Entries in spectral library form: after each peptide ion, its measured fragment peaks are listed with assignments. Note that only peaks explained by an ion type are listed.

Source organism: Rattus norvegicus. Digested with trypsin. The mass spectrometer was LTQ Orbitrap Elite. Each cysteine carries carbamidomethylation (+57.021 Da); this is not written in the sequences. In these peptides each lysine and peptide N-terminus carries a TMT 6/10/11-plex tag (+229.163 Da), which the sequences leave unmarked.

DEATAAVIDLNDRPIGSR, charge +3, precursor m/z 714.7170
mz 112.09 intensity 10 "R-NH3 immonium"
mz 158.09 intensity 7 "y1-NH3"
mz 175.12 intensity 62 "y1"
mz 230.17 intensity 100 "cleaved tag"
mz 319.17 intensity 7 "y3"
mz 343.21 intensity 48 "y6^2"
mz 345.20 intensity 11 "b1"
mz 446.24 intensity 6 "a2"
mz 474.24 intensity 15 "b2"
mz 512.29 intensity 6 "y5-NH3"
mz 514.29 intensity 68 "y9^2"
mz 529.31 intensity 37 "y5"
mz 545.28 intensity 9 "b3"
mz 628.32 intensity 6 "b4-H2O"
mz 646.32 intensity 16 "b4"
mz 668.39 intensity 10 "y6-NH3"
mz 677.88 intensity 7 "y12^2"
mz 685.41 intensity 11 "y6"
mz 708.72 intensity 8 "precursor-H2O^3"
mz 709.05 intensity 13 "precursor-H2O^3 isotope"
mz 717.36 intensity 31 "b5"
mz 788.40 intensity 49 "b6"
mz 807.43 intensity 7 "b13^2"
mz 834.96 intensity 10 "y16^2"
mz 887.47 intensity 26 "b7"
mz 897.46 intensity 10 "y8-NH3"
mz 984.52 intensity 6 "b17^2"
mz 1010.53 intensity 13 "y9-NH3"
mz 1115.58 intensity 14 "b9"
mz 1255.69 intensity 6 "y11"
mz 1256.69 intensity 6 "y11 isotope"
Assignment confidence: firm, 99%